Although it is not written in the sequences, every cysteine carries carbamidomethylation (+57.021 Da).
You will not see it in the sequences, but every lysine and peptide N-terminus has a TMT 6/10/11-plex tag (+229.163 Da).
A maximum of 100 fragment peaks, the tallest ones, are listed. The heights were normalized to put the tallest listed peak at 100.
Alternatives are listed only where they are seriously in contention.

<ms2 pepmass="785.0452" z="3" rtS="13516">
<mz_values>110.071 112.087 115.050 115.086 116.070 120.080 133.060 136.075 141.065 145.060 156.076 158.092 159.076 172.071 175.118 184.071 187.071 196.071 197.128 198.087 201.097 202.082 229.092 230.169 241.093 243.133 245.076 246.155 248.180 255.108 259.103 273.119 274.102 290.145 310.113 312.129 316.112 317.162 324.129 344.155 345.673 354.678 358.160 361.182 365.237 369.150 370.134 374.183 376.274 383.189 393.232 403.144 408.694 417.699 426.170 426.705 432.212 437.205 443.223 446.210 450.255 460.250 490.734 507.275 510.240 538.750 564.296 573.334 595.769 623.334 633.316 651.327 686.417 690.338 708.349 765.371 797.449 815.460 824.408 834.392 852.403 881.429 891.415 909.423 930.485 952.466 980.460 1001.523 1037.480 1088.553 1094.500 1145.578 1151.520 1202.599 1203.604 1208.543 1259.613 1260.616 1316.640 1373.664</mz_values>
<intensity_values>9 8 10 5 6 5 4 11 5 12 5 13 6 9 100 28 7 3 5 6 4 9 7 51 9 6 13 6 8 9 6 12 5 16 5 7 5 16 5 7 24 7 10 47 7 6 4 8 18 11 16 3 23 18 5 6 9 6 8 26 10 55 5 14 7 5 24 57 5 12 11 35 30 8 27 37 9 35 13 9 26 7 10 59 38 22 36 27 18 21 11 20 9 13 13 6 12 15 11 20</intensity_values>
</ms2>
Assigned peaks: {"y1": 175.12, "y2": 290.15, "y3": 361.18, "y4": 460.25, "y5": 573.33, "y6": 686.42, "y7": 815.46, "y8": 930.49, "y9": 1001.52, "y10": 1088.55, "y11": 1145.58, "y12": 1202.60, "y13": 1259.61, "y14": 1316.64, "y15": 1373.66, "b1": 393.23, "b2": 450.26, "b3": 507.28, "b4": 564.30, "b5": 651.33, "b6": 708.35, "b7": 765.37, "b8": 852.40, "b9": 909.42, "b10": 980.46, "b11": 1037.48, "b12": 1094.50, "b13": 1151.52, "b14": 1208.54, "y1-NH3": 158.09, "y2-NH3": 273.12, "y3-NH3": 344.16, "y4-NH3": 443.22, "y7-H2O": 797.45, "b5-H2O": 633.32, "b6-H2O": 690.34, "b8-H2O": 834.39, "b9-H2O": 891.42, "a1": 365.24, "a5": 623.33, "a8": 824.41, "a9": 881.43, "a10": 952.47, "internal-GG": 115.05, "internal-SA-H2O": 141.07, "internal-GS": 145.06, "internal-SA": 159.08, "internal-GGG": 172.07, "internal-GGS-H2O": 184.07, "internal-AD": 187.07, "internal-GGS": 202.08, "internal-GGGG": 229.09, "internal-EI": 243.13, "internal-DE": 245.08, "internal-GGGS": 259.10, "internal-SAD": 274.10, "internal-ADE": 316.11, "internal-DEI": 358.16, "internal-SADE": 403.14, "imm. R-NH3": 112.09, "imm. Y": 136.08, "tag ion": 230.17, "y12+i": 1203.60, "y13+i": 1260.62}
Interpretation: YGGGSGGSGAGGGGGSADEIIVADR
Estimated probability: 0.99
Modified residues: only the fixed ones; Calculated monoisotopic mass: 2352.1145 Da; Mass error: -0.3 ppm; Explained intensity: 79%; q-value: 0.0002; Species: Chlamydomonas reinhardtii; Order not fixed by the main ion series: none

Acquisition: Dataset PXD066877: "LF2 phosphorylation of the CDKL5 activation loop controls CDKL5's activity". Species sampled: Chlamydomonas reinhardtii. Sample conditions: method: TMT 6-plex, Q Exactive Plus. Proteins were proteolysed with trypsin. Fragmentation technique: HCD.